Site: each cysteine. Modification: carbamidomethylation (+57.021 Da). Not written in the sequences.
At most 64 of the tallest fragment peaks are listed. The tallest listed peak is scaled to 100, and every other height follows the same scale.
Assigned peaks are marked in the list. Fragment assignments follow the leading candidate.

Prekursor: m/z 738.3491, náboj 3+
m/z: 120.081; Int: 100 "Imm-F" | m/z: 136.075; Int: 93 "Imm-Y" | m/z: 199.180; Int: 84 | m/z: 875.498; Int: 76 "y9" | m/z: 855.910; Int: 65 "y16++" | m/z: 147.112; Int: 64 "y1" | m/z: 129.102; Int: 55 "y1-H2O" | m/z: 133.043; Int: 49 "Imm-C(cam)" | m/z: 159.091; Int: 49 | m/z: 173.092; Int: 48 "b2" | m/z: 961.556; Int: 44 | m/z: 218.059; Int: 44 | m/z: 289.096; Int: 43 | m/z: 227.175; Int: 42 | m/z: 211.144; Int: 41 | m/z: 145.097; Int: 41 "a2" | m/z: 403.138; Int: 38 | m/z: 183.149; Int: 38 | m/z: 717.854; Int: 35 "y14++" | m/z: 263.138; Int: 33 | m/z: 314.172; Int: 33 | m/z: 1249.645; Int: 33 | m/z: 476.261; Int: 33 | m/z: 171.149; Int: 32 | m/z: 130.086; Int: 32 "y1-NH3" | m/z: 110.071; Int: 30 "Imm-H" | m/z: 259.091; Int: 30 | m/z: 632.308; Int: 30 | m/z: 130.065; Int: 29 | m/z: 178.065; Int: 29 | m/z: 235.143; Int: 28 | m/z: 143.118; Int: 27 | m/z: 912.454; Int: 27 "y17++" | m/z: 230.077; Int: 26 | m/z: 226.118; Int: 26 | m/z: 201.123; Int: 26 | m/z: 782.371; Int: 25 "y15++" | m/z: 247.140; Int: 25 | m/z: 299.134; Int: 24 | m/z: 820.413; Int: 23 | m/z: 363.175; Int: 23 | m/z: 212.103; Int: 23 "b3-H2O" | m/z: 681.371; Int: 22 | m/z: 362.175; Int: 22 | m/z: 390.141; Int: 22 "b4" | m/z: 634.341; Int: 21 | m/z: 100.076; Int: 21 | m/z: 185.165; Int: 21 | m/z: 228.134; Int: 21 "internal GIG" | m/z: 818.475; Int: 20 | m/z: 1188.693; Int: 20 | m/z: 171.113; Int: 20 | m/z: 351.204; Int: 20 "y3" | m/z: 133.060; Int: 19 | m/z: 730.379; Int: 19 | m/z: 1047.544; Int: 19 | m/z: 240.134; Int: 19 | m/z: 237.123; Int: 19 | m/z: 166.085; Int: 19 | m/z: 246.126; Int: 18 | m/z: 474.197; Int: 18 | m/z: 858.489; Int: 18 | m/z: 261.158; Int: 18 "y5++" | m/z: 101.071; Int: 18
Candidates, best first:
1) ATGCIFEYDSGHPLGSGIGFK | 0.90
Formula: C99H145N25O31S
Calculated monoisotopic mass: 2212.0259 Da
Precursor mass error: -0.2 ppm
Bonds covered: 9 of 20
Order not shown by the fragments: A1-T2, G3-C4, Y8-H12, P13-S16, G17-I18, G19-F20

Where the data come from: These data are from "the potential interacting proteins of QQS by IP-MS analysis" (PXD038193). The analysed material came from Arabidopsis thaliana. Experimental condition: material: anthers; time: flower stage 12-15; genotype: QQS overexpression (35S:QQS-Flag); extract: anti-FLAG immunoprecipitation. Digested with trypsin. The spectra come from LTQ, and fragmentation was by HCD.